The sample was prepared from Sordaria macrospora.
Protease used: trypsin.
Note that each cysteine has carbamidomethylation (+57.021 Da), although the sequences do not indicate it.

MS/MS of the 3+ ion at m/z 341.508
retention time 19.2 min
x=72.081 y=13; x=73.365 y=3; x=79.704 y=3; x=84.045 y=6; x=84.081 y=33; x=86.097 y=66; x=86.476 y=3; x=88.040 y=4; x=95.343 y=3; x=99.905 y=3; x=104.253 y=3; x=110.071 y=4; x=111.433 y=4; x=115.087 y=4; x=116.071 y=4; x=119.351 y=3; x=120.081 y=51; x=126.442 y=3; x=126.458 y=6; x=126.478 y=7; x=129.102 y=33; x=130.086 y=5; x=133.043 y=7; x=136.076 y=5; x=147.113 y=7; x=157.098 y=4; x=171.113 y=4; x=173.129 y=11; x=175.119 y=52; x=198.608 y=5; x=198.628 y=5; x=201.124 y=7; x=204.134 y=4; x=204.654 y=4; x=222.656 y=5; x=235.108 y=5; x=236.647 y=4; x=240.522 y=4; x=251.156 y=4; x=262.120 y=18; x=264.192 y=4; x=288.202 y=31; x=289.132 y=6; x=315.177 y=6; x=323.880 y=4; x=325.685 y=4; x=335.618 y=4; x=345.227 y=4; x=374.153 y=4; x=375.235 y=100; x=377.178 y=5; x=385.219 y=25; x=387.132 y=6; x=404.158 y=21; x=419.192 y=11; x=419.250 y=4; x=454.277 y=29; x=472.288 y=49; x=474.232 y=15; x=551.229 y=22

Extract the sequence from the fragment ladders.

The precursor at m/z 341.508, charge 3+, has a neutral mass of 1021.502 Da.

Starting from water plus a proton (19.018), the y series reads from the C-terminus:
y1 175.119: +156.101 = R
y2 288.202: +113.083 = L/I
y3 375.235: +87.033 = S
y4 472.288: +97.053 = P
From the last y ion up to MH+: 550.22 = residues not identified by this step

From a start of one proton (1.007), the b ions read from the N-terminal end:
b2 289.132: +288.125 = maybe C(+57.02) + K; order not shown
b3 404.158: +115.026 = D
b4 551.229: +147.071 = F

So far the sequence reads {288.125}DFPSLR, with masses in place of the unread parts. Mass does not tell L from I, so L stands for either.

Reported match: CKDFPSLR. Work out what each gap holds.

288.125: C[+57.0215]K, 288.126 by calculation
Its calculated mass is 1021.502 Da, and the precursor gives 1021.502.

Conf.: firm, 99%
Fragment matches: 84.08 -> immonium K-NH3, 86.10 -> immonium L/I, 88.04 -> immonium D, 120.08 -> immonium F, 133.04 -> a1, 173.13 -> int. SL-CO, 175.12 -> y1, 201.12 -> int. SL, 236.65 -> y4++, 288.20 -> y2, 289.13 -> b2, 375.24 -> y3, 387.13 -> b3-NH3, 404.16 -> b3, 454.28 -> y4-H2O, 472.29 -> y4, 551.23 -> b4